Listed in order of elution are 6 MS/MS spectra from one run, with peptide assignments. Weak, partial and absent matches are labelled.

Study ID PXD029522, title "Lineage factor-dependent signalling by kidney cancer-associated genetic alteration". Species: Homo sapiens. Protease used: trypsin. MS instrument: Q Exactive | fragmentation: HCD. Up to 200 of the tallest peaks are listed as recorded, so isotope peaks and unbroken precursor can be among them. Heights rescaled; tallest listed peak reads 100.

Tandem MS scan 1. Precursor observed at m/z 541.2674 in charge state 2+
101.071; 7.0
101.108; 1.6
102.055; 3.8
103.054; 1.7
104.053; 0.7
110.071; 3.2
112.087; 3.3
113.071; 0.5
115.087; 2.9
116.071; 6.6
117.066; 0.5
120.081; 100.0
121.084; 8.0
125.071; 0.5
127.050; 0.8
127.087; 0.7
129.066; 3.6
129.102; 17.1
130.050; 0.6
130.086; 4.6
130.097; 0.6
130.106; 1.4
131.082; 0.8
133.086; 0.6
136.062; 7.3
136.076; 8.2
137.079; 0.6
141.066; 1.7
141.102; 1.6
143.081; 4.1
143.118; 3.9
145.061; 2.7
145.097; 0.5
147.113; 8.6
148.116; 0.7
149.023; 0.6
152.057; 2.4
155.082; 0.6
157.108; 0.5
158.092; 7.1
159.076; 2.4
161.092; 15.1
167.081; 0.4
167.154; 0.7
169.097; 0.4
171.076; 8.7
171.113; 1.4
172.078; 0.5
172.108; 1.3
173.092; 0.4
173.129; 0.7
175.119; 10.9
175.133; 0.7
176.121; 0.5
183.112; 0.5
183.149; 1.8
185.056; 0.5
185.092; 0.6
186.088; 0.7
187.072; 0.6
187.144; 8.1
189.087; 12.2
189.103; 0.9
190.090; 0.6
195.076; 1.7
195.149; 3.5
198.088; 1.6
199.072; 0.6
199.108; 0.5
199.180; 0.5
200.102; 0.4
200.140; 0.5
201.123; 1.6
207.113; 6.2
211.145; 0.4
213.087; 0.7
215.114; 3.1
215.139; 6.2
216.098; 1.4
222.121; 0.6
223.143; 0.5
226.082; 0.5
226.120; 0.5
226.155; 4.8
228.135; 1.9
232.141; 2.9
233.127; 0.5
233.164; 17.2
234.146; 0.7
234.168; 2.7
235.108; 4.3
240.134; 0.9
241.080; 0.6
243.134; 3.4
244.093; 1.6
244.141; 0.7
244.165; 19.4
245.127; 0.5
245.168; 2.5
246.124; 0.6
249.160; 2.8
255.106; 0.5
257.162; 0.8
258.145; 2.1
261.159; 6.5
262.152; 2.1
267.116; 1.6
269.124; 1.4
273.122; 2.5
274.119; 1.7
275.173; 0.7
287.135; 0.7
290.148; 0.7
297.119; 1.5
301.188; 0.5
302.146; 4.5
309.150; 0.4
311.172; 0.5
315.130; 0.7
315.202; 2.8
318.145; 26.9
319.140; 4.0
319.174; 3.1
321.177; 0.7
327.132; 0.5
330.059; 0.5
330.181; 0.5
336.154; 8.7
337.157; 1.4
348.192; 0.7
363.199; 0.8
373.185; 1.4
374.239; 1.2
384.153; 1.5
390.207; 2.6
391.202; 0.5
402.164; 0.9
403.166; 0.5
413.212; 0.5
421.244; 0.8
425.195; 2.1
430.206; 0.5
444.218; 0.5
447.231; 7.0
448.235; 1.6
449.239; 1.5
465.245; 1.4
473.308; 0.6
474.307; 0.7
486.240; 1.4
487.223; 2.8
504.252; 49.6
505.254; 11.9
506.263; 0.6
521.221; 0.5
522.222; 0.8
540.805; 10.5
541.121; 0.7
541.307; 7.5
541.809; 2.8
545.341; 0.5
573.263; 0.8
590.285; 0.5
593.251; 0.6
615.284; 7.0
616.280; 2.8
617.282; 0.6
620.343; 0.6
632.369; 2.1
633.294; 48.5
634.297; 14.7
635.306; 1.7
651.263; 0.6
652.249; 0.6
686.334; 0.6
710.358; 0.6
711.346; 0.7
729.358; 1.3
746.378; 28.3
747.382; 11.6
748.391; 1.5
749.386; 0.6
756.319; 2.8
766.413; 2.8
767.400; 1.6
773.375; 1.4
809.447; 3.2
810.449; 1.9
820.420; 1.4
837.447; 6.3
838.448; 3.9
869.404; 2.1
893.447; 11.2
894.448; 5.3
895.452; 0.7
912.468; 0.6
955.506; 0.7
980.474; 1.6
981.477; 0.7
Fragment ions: 175.119 y1 +R | 232.141 y2 +G | 319.174 y3 +S | 390.207 y4 +A | 447.231 y5 +G | 504.252 y6 +G | 633.294 y7 +E | 746.378 y8 +L | 893.447 y9 +F | 980.474 y10 +S | 189.087 b2 +TS | 336.154 b3 +F | 157.108 y1-H2O | 158.092 y1-NH3 | 215.114 y2-NH3 | 302.146 y3-NH3 | 373.185 y4-NH3 | 430.206 y5-NH3 | 486.240 y6-H2O | 487.223 y6-NH3 | 615.284 y7-H2O | 729.358 y8-NH3 | 171.076 b2-H2O | 318.145 b3-H2O | 161.092 a2 | 101.071 internal-GA-CO | 117.066 internal-SG-CO | 127.050 internal-SG-H2O | 129.066 internal-GA | 131.082 internal-AS-CO | 141.066 internal-AS-H2O | 145.061 internal-SG | 159.076 internal-AS | 186.088 internal-GGA | 187.072 internal-EG | 198.088 internal-GAS-H2O | 207.113 internal-SF-CO | 215.139 internal-LE-CO | 216.098 internal-GAS | 226.082 internal-EGG-H2O | 233.164 internal-FL-CO | 235.108 internal-SF | 243.134 internal-LE | 244.093 internal-EGG | 261.159 internal-FL | 315.130 internal-EGGA | 330.181 internal-SFL-H2O | 348.192 internal-SFL | 102.055 immonium E | 112.087 immonium R-NH3 | 120.081 immonium F | 121.084 immonium F iso1 | 172.078 b2-H2O iso1 | 176.121 y1 iso1 | 190.090 b2 iso1 | 234.168 internal-FL-CO iso1 | 337.157 b3 iso1 | 448.235 y5 iso1 | 505.254 y6 iso1 | 634.297 y7 iso1 | 635.306 y7 iso2 | 747.382 y8 iso1 | 748.391 y8 iso2 | 894.448 y9 iso1 | 895.452 y9 iso2 | 981.477 y10 iso1
Likeliest peptide: TSFLEGGASGR [confident, 99%]

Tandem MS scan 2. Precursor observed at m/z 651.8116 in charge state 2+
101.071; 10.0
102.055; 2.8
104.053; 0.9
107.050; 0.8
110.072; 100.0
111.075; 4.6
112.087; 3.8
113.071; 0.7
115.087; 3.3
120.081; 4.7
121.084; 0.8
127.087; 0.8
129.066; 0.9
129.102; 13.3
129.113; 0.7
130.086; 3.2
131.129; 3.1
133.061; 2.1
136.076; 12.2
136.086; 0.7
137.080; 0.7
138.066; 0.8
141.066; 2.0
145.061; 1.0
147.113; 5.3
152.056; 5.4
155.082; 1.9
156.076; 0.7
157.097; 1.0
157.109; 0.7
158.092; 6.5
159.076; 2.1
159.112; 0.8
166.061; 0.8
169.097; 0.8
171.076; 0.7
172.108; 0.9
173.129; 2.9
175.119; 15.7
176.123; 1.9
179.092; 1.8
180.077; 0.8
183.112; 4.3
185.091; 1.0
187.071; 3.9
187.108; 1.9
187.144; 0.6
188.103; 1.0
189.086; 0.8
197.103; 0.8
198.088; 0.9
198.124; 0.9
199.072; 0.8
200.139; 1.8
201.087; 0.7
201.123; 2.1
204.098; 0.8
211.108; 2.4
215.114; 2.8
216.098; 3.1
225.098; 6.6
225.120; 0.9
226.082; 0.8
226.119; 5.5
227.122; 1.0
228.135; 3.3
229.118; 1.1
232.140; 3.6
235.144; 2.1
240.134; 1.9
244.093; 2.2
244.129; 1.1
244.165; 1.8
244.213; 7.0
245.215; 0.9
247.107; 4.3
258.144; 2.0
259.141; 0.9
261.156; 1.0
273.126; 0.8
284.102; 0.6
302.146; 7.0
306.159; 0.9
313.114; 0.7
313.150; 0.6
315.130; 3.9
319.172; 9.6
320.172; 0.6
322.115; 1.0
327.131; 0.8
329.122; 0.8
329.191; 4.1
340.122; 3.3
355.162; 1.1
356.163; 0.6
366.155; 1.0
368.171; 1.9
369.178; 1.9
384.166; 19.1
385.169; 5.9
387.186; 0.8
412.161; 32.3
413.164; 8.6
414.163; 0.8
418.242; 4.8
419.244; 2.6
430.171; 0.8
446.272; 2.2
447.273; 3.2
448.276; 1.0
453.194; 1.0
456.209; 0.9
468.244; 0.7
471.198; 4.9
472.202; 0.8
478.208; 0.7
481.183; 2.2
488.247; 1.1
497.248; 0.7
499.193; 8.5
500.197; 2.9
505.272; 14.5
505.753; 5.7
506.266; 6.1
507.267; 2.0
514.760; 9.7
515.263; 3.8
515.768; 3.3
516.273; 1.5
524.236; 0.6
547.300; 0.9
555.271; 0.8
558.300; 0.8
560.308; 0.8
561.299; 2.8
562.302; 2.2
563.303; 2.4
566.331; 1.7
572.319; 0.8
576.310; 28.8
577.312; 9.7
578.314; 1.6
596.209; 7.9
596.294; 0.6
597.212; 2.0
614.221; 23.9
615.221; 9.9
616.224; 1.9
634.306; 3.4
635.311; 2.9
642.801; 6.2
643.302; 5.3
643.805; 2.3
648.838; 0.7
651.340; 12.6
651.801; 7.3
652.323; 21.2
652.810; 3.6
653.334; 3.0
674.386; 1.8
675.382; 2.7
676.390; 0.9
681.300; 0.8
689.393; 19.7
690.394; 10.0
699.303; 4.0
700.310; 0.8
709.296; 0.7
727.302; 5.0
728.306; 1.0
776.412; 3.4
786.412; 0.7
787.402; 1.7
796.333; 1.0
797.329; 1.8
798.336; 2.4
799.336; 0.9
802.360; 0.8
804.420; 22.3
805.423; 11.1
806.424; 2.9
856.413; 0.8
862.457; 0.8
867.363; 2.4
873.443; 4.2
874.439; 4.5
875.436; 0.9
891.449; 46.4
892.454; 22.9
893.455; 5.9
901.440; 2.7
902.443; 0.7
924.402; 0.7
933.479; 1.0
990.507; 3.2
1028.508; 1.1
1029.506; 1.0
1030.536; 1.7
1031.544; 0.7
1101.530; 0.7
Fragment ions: 175.119 y1 +R | 232.140 y2 +G | 319.172 y3 +S | 418.242 y4 +V | 505.272 y5 +S | 576.310 y6 +A | 689.393 y7 +I | 804.420 y8 +D | 891.449 y9 +S | 1028.508 y10 +H | 514.760 y10^2 | 596.294 y11^2 +Y | 412.161 b3 +(pyro)-QYH | 499.193 b4 +S | 614.221 b5 +D | 727.302 b6 +I | 798.336 b7 +A | 157.109 y1-H2O | 158.092 y1-NH3 | 215.114 y2-NH3 | 302.146 y3-NH3 | 488.247 y5-NH3 | 558.300 y6-H2O | 786.412 y8-H2O | 787.402 y8-NH3 | 873.443 y9-H2O | 505.753 y10-H2O^2 | 481.183 b4-H2O | 596.209 b5-H2O | 709.296 b6-H2O | 867.363 b8-H2O | 247.107 a2 | 384.166 a3 | 471.198 a4 | 642.801 prec-H2O^2 | 141.066 internal-AS-H2O | 145.061 internal-SG | 159.076 internal-AS | 159.112 internal-SV-CO | 169.097 internal-SV-H2O | 187.108 internal-SV | 197.103 internal-HS-CO | 201.123 internal-DI-CO | 225.098 internal-HS | 226.119 internal-VSG-H2O | 229.118 internal-DI | 240.134 internal-ASV-H2O | 244.129 internal-VSG | 258.144 internal-ASV | 387.186 internal-SDIA | 101.071 immonium Q | 110.072 immonium H | 112.087 immonium R-NH3 | 129.113 immonium R | 136.076 immonium Y | 111.075 immonium H iso1 | 137.080 immonium Y iso1 | 176.123 y1 iso1 | 227.122 internal-VSG-H2O iso1 | 385.169 a3 iso1 | 413.164 b3 iso1 | 414.163 b3 iso2 | 419.244 y4 iso1 | 472.202 a4 iso1 | 500.197 b4 iso1 | 515.263 y10^2 iso1 | 515.768 y10^2 iso2 | 516.273 y10^2 iso3 | 577.312 y6 iso1 | 578.314 y6 iso2 | 597.212 b5-H2O iso1 | 615.221 b5 iso1 | 616.224 b5 iso2 | 643.302 prec-H2O^2 iso1 | 643.805 prec-H2O^2 iso2 | 690.394 y7 iso1 | 728.306 b6 iso1 | 799.336 b7 iso1 | 805.423 y8 iso1 | 806.424 y8 iso2 | 892.454 y9 iso1 | 893.455 y9 iso2 | 1029.506 y10 iso1
Likeliest peptide: (pyro)-QYHSDIASVSGR [probable, 90%]

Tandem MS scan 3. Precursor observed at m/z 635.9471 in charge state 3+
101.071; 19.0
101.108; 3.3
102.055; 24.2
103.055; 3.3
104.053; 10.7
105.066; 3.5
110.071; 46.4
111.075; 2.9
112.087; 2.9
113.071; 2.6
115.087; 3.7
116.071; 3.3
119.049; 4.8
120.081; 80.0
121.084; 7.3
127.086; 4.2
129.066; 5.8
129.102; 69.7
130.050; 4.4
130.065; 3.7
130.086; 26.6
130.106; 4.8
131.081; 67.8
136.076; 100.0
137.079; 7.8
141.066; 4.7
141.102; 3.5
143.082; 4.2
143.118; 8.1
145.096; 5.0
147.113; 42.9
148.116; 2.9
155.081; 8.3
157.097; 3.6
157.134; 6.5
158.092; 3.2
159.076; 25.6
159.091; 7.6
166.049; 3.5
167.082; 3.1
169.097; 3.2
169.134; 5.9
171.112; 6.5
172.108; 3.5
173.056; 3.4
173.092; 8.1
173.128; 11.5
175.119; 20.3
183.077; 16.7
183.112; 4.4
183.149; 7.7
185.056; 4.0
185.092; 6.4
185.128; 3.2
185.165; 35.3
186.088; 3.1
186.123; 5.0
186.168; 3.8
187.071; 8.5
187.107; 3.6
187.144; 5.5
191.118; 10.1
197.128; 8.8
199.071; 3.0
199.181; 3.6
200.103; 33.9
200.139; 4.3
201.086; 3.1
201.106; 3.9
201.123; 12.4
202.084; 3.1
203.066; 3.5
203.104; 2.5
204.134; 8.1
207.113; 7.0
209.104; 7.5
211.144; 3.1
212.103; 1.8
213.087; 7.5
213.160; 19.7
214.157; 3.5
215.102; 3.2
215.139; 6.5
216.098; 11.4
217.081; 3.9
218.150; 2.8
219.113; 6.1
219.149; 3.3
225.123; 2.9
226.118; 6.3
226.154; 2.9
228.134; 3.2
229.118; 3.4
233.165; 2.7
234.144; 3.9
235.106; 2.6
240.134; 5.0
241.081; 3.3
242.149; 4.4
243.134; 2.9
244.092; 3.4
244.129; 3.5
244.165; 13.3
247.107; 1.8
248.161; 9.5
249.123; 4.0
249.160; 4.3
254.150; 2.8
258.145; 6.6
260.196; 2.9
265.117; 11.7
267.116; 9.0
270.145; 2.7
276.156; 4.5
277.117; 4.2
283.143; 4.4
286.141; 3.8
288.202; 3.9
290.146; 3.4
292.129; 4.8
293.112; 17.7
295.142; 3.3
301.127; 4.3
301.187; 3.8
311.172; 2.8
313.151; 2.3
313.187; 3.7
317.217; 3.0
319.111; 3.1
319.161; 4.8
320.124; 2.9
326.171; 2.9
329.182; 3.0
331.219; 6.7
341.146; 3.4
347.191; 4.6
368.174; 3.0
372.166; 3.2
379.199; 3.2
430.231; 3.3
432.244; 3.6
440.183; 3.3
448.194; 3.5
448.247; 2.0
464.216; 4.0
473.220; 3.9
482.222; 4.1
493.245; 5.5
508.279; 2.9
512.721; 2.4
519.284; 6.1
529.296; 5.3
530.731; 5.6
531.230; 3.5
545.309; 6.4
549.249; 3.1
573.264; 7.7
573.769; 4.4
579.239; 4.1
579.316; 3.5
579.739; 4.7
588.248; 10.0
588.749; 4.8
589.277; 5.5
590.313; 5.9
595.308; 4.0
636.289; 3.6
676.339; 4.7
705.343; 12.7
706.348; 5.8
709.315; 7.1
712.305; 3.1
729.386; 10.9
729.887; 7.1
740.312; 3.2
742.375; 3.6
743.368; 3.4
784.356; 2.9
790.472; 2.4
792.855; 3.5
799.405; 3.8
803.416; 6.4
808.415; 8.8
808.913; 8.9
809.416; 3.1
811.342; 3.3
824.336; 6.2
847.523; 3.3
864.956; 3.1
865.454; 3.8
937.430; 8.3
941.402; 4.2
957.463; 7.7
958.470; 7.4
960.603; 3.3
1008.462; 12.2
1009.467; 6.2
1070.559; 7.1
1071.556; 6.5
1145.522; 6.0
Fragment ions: 147.113 y1 +K | 248.161 y2 +T | 379.199 y3 +M | 493.245 y4 +N | 709.315 y6 +SE | 824.336 y7 +D | 937.430 y8 +L | 1008.462 y9 +A | 1145.522 y10 +H | 573.264 y10^2 | 792.855 y13^2 +EFY | 159.076 b2 +SA | 129.102 y1-H2O | 130.086 y1-NH3 | 116.071 y2-NH3^2 | 141.066 b2-H2O | 131.081 a2 | 372.166 internal-YHA | 440.183 internal-YEF | 448.194 internal-FYH | 101.108 immonium K | 102.055 immonium E | 104.053 immonium M | 110.071 immonium H | 120.081 immonium F | 136.076 immonium Y | 111.075 immonium H iso1 | 121.084 immonium F iso1 | 137.079 immonium Y iso1 | 148.116 y1 iso1 | 573.769 y10^2 iso1 | 1009.467 y9 iso1
Likeliest peptide: SAYEFYHALDSENMTK [confident, 99%]

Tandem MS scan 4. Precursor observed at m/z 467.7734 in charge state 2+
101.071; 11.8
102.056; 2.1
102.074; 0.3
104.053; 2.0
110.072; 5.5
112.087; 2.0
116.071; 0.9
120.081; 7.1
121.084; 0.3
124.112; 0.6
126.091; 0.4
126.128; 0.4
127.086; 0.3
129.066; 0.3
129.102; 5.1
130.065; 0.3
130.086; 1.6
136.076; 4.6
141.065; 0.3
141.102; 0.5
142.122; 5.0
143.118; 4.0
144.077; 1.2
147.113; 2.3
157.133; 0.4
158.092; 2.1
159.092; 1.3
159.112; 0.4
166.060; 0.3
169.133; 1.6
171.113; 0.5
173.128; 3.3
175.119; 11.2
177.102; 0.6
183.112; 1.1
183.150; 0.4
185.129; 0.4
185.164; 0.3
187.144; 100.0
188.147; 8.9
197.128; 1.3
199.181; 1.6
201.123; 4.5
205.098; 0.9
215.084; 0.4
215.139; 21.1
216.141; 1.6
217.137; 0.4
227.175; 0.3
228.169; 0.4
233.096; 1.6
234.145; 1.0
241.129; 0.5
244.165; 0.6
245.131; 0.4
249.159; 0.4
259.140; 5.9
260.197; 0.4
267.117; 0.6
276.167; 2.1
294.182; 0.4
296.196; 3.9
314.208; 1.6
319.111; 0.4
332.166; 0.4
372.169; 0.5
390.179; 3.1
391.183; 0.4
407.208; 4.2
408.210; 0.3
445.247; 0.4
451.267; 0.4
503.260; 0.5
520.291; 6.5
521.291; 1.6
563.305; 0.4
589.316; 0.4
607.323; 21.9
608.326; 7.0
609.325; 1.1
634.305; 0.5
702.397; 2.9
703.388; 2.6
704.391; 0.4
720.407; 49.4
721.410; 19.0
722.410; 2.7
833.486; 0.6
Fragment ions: 175.119 y1 +R | 276.167 y2 +T | 407.208 y3 +M | 520.291 y4 +L | 607.323 y5 +S | 720.407 y6 +L | 833.486 y7 +I | 215.139 b2 +TI | 158.092 y1-NH3 | 259.140 y2-NH3 | 390.179 y3-NH3 | 503.260 y4-NH3 | 589.316 y5-H2O | 702.397 y6-H2O | 197.128 b2-H2O | 187.144 a2 | 173.128 internal-LS-CO | 183.112 internal-LS-H2O | 199.181 internal-IL-CO | 201.123 internal-LS | 215.084 internal-MT-H2O | 217.137 internal-LM-CO | 227.175 internal-IL | 233.096 internal-MT | 245.131 internal-LM | 296.196 internal-ILS-H2O | 314.208 internal-ILS | 332.166 internal-SLM | 445.247 internal-LSLM | 104.053 immonium M | 112.087 immonium R-NH3 | 188.147 a2 iso1 | 216.141 b2 iso1 | 391.183 y3-NH3 iso1 | 408.210 y3 iso1 | 521.291 y4 iso1 | 608.326 y5 iso1 | 609.325 y5 iso2 | 721.410 y6 iso1 | 722.410 y6 iso2
Likeliest peptide: TILSLMTR [confident, 99%]

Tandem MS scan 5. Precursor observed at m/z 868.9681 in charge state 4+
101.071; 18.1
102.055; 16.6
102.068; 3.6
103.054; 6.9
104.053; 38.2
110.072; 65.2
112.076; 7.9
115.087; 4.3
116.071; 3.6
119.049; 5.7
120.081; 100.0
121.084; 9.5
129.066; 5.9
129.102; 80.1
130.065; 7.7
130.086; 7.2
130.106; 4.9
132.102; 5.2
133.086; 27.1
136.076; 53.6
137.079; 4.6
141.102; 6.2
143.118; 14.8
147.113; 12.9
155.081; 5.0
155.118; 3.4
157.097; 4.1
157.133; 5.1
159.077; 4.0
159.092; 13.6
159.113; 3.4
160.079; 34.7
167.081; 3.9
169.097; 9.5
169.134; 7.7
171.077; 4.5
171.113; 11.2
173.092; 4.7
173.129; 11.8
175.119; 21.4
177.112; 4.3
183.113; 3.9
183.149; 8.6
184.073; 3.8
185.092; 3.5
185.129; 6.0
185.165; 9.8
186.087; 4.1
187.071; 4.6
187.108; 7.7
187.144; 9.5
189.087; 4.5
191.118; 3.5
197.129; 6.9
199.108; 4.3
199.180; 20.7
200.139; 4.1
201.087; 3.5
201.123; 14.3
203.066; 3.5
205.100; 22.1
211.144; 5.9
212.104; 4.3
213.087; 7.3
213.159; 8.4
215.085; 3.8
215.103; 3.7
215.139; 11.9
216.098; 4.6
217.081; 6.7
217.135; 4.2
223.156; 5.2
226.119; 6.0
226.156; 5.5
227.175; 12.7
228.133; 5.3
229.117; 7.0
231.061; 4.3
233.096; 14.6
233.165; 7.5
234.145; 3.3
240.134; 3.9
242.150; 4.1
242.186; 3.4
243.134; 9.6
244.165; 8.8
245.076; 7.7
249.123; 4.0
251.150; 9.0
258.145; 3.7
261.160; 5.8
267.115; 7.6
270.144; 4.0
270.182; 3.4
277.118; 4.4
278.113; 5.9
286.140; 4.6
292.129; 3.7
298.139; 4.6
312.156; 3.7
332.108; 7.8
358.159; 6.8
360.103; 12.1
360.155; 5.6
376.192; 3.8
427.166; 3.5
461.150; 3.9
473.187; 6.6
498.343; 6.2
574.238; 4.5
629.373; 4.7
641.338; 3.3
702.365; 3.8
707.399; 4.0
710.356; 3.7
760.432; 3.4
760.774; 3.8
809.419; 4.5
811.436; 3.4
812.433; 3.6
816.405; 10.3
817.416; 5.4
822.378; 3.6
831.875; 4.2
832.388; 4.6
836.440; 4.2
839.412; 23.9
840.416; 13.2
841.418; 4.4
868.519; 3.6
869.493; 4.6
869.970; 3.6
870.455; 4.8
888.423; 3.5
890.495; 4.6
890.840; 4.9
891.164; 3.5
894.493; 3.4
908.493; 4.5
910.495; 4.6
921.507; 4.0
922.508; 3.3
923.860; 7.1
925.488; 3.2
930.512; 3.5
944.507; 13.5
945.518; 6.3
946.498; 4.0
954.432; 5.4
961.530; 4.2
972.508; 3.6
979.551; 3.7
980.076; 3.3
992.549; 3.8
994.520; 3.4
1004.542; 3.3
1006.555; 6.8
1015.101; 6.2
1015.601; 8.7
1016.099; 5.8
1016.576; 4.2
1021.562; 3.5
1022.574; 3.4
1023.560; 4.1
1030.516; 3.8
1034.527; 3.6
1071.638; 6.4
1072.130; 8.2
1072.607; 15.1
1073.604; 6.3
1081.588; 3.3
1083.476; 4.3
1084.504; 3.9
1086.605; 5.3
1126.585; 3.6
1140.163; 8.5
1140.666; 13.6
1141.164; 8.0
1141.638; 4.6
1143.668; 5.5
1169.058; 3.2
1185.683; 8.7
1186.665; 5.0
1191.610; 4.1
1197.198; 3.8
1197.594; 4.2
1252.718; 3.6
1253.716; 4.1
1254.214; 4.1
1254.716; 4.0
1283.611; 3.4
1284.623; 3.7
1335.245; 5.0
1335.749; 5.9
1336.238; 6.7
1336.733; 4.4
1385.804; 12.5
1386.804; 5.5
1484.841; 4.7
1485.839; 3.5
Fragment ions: 175.119 y1 +R | 702.365 y5 | 816.405 y6 +N | 944.507 y7 +K | 1072.607 y8 +K | 1185.683 y9 +L | 1385.804 y11 +SL | 1484.841 y12 +V | 1015.101 y17^2 | 1071.638 y18^2 +L | 1140.163 y19^2 +H | 760.432 y19^3 | 1253.716 y21^2 +NI | 1335.245 y22^2 +Y | 890.495 y22^3 | 233.096 b2 +MT | 921.507 y15-NH3^2 | 215.085 b2-H2O | 205.100 a2 | 332.108 internal-TDD | 358.159 internal-DEL | 360.103 internal-DDE | 461.150 internal-TDDE | 473.187 internal-DDEL | 101.071 immonium Q | 102.055 immonium E | 104.053 immonium M | 110.072 immonium H | 120.081 immonium F | 136.076 immonium Y | 159.092 immonium W | 121.084 immonium F iso1 | 137.079 immonium Y iso1 | 760.774 y19^3 iso1 | 945.518 y7 iso1 | 1015.601 y17^2 iso1 | 1016.099 y17^2 iso2 | 1073.604 y8 iso1 | 1140.666 y19^2 iso1 | 1141.164 y19^2 iso2 | 1254.214 y21^2 iso1 | 1254.716 y21^2 iso2 | 1335.749 y22^2 iso1 | 1386.804 y11 iso1 | 1485.839 y12 iso1
Likeliest peptide: MTDDELVYNIHLAVNFLVSLLKKNWQNVR [probable, 90%]

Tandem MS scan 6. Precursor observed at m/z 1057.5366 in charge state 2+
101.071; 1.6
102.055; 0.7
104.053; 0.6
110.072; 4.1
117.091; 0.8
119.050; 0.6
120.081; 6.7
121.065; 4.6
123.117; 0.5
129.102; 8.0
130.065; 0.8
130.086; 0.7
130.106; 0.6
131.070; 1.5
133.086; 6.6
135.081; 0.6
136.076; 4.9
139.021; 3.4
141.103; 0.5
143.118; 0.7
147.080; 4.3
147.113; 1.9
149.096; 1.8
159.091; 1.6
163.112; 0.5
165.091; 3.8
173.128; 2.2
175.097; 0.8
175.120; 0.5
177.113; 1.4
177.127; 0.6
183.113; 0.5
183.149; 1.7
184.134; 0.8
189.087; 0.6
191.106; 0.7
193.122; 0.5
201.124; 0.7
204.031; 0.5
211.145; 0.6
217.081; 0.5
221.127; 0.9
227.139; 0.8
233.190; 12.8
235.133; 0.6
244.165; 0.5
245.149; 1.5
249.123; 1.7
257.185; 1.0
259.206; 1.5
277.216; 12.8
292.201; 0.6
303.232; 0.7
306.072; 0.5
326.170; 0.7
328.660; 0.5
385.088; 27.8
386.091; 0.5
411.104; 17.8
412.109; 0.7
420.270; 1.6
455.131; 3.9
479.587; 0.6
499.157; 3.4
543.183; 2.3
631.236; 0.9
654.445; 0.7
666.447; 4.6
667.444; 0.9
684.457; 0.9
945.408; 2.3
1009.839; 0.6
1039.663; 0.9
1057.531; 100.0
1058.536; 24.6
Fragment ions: -
Likeliest peptide: no confident match